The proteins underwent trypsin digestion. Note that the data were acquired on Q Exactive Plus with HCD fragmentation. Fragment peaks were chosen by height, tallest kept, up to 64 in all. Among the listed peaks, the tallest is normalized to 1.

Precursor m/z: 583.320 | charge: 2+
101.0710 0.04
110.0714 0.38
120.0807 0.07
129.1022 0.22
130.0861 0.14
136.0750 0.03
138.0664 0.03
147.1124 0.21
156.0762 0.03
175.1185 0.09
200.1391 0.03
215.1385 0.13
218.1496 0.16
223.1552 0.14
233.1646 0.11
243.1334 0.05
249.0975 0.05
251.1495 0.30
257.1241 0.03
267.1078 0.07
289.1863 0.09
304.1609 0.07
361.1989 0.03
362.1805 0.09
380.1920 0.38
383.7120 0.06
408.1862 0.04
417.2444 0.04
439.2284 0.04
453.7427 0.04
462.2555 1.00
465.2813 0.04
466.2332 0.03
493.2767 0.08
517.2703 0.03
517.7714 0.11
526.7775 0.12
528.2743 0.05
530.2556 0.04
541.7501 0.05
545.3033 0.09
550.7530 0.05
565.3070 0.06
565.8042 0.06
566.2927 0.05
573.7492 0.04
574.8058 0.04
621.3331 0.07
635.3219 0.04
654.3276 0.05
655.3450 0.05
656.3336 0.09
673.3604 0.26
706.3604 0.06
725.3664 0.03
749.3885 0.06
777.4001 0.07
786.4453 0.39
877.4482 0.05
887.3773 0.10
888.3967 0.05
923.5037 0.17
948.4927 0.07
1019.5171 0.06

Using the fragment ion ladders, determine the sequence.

Taking the precursor at m/z 583.320 with its charge of 2+, we get a neutral mass of 1164.625 Da.

Here is the y series, read from the C-terminus and starting from water plus a proton (19.018):
y1 147.1124: +128.0946 = K
y2 218.1496: +71.0372 = A
y3 289.1863: +71.0367 = A
y4 417.2444: +128.0581 = Q
y5 545.3033: +128.0589 = Q
y6 673.3604: +128.0571 = Q
y7 786.4453: +113.0849 = L/I
y8 923.5037: +137.0584 = H
Remainder from the last y ion to MH+: 242.13 = possibly E + L/I, or K + N (order not shown)

b ions: N-terminus first, starting mass one proton (1.007):
b2 243.1334: +242.1261 = possibly E + L/I, or K + N (order not shown)
b3 380.1920: +137.0586 = H
b4 493.2767: +113.0847 = L/I
b5 621.3331: +128.0564 = Q
b6 749.3885: +128.0554 = Q
b7 877.4482: +128.0597 = Q
b8 948.4927: +71.0445 = A
b9 1019.5171: +71.0244 = A
Going from the last b ion to the whole peptide (MH+ minus water): 128.11 = K

That gives <gap 242.1261>HLQQQAAK; these steps do not settle the rest. L = Leu or Ile.

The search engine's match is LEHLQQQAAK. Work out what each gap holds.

242.1261: LE, 242.127 by calculation
Total: 1164.625 Da calculated, 1164.625 Da from the precursor.

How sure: firm, 99%
Labelled peaks: 147.1124: y1+; 218.1496: y2+; 289.1863: y3+; 417.2444: y4+; 545.3033: y5+; 673.3604: y6+; 786.4453: y7+; 923.5037: y8+; 462.2555: y8++; 526.7775: y9++; 243.1334: b2+; 380.1920: b3+; 493.2767: b4+; 621.3331: b5+; 749.3885: b6+; 877.4482: b7+; 439.2284: b7++; 948.4927: b8+; 1019.5171: b9+; 129.1022: y1-H2O+; 130.0861: y1-NH3+; 200.1391: y2-H2O+; 528.2743: y5-NH3+; 656.3336: y6-NH3+; 453.7427: y8-NH3++; 517.7714: y9-H2O++; 362.1805: b3-H2O+; 466.2332: b8-NH3++; 215.1385: a2+; 465.2813: a4+; 574.8058: parent-NH3++; 223.1552: internal HL-CO; 249.0975: internal EH-H2O; 251.1495: internal HL; 257.1241: internal QQ; 267.1078: internal EH; 101.0710: Q immonium; 110.0714: H immonium